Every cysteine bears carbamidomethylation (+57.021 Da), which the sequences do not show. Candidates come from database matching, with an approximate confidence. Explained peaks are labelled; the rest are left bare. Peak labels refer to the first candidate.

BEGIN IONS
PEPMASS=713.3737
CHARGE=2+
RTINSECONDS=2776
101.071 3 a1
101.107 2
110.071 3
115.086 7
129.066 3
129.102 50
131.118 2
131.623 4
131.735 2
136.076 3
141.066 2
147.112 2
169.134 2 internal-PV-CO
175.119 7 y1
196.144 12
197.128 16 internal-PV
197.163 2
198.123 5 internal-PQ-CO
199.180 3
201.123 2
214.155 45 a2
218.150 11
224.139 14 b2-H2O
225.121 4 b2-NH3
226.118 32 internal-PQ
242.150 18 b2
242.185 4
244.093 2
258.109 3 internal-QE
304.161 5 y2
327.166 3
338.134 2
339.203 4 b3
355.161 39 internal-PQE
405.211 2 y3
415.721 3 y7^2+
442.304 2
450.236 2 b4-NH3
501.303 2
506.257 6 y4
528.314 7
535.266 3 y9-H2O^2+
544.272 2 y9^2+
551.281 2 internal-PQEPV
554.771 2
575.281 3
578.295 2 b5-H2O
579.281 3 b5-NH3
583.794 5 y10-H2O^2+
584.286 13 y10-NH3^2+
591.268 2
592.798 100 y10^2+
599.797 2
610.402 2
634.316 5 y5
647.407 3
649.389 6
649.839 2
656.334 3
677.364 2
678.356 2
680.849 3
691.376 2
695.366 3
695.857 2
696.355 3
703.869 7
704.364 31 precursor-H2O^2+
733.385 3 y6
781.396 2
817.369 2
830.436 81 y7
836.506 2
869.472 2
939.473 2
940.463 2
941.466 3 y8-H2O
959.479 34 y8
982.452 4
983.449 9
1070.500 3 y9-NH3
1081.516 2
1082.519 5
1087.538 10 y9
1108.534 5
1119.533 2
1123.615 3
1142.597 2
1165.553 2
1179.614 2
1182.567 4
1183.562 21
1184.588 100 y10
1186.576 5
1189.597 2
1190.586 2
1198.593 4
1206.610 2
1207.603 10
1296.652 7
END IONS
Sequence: QLPQEPVQTTER
ID confidence: confident, 99%
PTMs: none
Chemical formula: C60H100N18O22
Error: +4.8 ppm
Explained intensity: 68%
Bonds covered: 10 of 11
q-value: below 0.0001
Source protein: Insulinase family protein (DWX27_10750, A0AAQ0LMH3)
Position in protein: 218-229
Neutral mass: 1424.733 Da
Order not shown by the fragments: Q1-L2
Probably mixed in: KLTVSDEYNGVKA [z=2] - y2 218.150, b2 242.185, b4 442.304, y9 982.452, y10 1081.516, y11 1182.567

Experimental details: Digestion was done with trypsin. Peptides were fragmented with HCD and the spectra were recorded on Orbitrap Exploris 480.